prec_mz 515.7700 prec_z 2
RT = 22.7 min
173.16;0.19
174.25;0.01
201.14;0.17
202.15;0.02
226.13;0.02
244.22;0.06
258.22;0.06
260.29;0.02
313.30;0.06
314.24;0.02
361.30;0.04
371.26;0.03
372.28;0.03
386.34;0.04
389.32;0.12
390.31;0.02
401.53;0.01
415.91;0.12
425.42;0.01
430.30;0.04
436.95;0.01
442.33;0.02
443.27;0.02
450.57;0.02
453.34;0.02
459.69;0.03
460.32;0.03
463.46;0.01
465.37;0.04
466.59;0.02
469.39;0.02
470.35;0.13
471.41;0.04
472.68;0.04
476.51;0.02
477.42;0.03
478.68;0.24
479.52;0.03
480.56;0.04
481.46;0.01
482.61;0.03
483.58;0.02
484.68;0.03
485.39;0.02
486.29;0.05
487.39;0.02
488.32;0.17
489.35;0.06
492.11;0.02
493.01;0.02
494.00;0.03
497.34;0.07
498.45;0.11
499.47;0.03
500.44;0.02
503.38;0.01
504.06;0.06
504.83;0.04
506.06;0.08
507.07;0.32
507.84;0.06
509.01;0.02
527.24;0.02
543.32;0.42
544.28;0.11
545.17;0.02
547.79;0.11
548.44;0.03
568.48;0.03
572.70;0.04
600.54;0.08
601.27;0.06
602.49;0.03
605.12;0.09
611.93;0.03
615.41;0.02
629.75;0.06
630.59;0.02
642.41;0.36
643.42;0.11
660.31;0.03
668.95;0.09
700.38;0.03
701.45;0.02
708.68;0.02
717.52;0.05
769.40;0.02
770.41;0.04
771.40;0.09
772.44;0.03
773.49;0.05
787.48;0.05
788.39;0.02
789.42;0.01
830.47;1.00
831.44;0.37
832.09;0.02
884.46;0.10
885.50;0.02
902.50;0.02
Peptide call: TVGMVGNQPK, 0.99
Modified residues: none | Cleavages seen: 7 of 9 | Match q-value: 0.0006 | Order not shown by the fragments: T1-V2, N7-Q8
Peaks accounted for: 173.16: a2+ | 201.14: b2+ | 244.22: y2+ | 258.22: b3+ | 361.30: a4+ | 371.26: b4-H2O+ | 389.32: b4+ | 390.31: b4+ M+1 | 415.91: y8++ | 460.32: a5+ | 470.35: b5-H2O+ | 471.41: b5-H2O+ M+1 | 486.29: y4+ | 488.32: b5+ | 489.35: b5+ M+1 | 507.07: p-H2O++ | 543.32: y5+ | 544.28: y5+ M+1 | 642.41: y6+ | 643.42: y6+ M+1 | 770.41: b8-NH3+ | 773.49: y7+ | 787.48: b8+ | 788.39: b8+ M+1 | 830.47: y8+ | 831.44: y8+ M+1 | 884.46: b9+ | 885.50: b9+ M+1

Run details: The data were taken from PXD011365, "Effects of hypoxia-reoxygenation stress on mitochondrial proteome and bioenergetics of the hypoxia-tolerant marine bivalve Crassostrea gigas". The material is from Magallana gigas. The sample: material: gill mitochondria; extract: phosphoprotein-enriched mitochondrial proteins. Proteolysis was carried out with trypsin. Fragmentation: CID. Fragment masses are of low resolution, good to about 0.5 m/z.